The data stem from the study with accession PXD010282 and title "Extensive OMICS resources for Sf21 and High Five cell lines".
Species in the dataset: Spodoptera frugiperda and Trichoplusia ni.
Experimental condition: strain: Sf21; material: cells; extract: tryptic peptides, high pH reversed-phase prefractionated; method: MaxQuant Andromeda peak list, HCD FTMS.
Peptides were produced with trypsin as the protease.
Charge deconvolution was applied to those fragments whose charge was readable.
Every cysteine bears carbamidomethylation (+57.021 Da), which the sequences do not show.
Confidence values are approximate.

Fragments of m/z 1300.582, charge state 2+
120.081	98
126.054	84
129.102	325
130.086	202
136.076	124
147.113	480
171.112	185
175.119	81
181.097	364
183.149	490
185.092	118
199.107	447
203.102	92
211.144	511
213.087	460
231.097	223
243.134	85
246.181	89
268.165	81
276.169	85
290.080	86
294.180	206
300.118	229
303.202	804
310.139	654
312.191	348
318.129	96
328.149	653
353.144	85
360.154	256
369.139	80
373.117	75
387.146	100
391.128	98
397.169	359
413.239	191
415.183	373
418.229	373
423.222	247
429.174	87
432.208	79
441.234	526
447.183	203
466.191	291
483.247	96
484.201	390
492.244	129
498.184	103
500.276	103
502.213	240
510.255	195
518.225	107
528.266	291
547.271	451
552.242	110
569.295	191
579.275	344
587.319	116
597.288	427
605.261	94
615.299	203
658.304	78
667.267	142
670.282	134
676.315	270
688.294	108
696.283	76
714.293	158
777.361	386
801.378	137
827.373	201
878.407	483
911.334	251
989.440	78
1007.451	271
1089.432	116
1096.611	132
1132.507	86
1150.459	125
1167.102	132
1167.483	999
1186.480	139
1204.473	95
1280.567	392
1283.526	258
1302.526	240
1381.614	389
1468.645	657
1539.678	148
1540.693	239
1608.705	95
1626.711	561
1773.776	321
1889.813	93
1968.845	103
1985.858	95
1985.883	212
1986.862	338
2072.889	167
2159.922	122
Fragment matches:
120.081 immonium F
129.102 y1-H2O
130.086 y1-NH3
147.113 y1
171.112 PT-CO internal
181.097 PT-H2O internal
183.149 a2
185.092 SP internal
199.107 PT internal
203.102 TT internal
211.144 b2
213.087 PD internal
231.097 TE internal
246.181 y2
290.080 CE internal
294.180 b3-H2O
300.118 SPD internal
303.202 y3
310.139 PTE-H2O internal
312.191 b3
318.129 TES internal
328.149 PTE internal
360.154 PDF internal
373.117 CET-H2O internal
391.128 CET internal
413.239 a4
415.183 PTES internal
418.229 y4
423.222 b4-H2O
441.234 b4
447.183 SPDF internal
502.213 PTESS internal
510.255 b5-H2O
518.225 PDFSA internal
528.266 b5
547.271 y5
597.288 b6-H2O
615.299 b6
658.304 y6-H2O
676.315 y6
777.361 y7
827.373 b8
878.407 y8
989.440 y9-H2O
1007.451 y9
1132.507 b11
1150.459 y10-NH3
1167.483 y10
1280.567 y11
1381.614 y12
1468.645 y13
1539.678 y14
1540.693 y14 isotope
1608.705 y15-H2O
1626.711 y15
1773.776 y16
1968.845 y18-NH3
1985.858 y18
2072.889 y19
2159.922 y20
Candidate sequences: {"LPTESSPDFSASTICETTEEDGVK": "almost certain"}
Modified residues: only the fixed ones; Chemical formula: C108H170N26O46S; Theoretical neutral mass: 2599.1483 Da; Intensity explained: 74%; Backbone bonds with an ion: 21 of 23; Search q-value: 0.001; Neutral mass: 2599.149 Da